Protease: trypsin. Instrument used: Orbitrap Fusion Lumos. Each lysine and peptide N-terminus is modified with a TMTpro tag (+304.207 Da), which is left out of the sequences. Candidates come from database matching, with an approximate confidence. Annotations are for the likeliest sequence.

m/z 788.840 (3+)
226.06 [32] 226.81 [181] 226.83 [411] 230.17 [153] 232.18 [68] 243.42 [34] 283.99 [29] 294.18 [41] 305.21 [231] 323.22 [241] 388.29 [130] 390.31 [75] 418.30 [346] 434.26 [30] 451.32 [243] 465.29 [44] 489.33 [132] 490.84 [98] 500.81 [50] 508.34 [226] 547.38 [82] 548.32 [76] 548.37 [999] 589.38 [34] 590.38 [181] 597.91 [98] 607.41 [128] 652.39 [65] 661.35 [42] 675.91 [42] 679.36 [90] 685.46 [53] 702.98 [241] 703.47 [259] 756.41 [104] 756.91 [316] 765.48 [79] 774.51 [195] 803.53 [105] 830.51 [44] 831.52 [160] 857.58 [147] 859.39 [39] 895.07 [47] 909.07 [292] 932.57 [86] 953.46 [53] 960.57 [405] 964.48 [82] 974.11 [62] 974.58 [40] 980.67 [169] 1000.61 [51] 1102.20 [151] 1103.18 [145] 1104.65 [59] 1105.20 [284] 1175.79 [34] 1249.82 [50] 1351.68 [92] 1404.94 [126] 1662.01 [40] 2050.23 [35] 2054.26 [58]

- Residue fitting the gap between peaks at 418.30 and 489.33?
  Delta = 71.03; match: alanine (A) (residue mass 71.04).

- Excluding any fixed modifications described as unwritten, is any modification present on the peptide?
  No, nothing to report.

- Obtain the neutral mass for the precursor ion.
  It is 2363.498 Da, since (m/z − 1.00728) × 3 gives that value.

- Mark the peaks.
  * 548.37 = y2
* 960.57 = b7
* 418.30 = b1
* 909.07 = b12++
* 703.47 = b4
* 451.32 = y1
* 702.98 = y7++
* 305.21 = intact tag
* 774.51 = b5
* 590.38 = b3
* 980.67 = y3
* 831.52 = b6
* 857.58 = internal-PLTLK
* 489.33 = b2
* 1404.94 = y7
* 803.53 = a6
* 597.91 = y5++
* 490.84 = y3++
* 932.57 = a7
* 547.38 = y4++
* 390.31 = a1
* 974.11 = y13++
* 685.46 = b4-H2O

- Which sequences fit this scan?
  1) IATLAGEPLTLKPK | 99%

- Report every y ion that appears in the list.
  y1, y2, y3, y4, y5, y7 and y13.

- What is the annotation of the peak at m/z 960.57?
  Peak at m/z 960.57, assigned b7: the first 7 residues (IATLAGE), charge 1+.

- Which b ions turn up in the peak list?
  b1, b2, b3, b4, b5, b6, b7 and b12.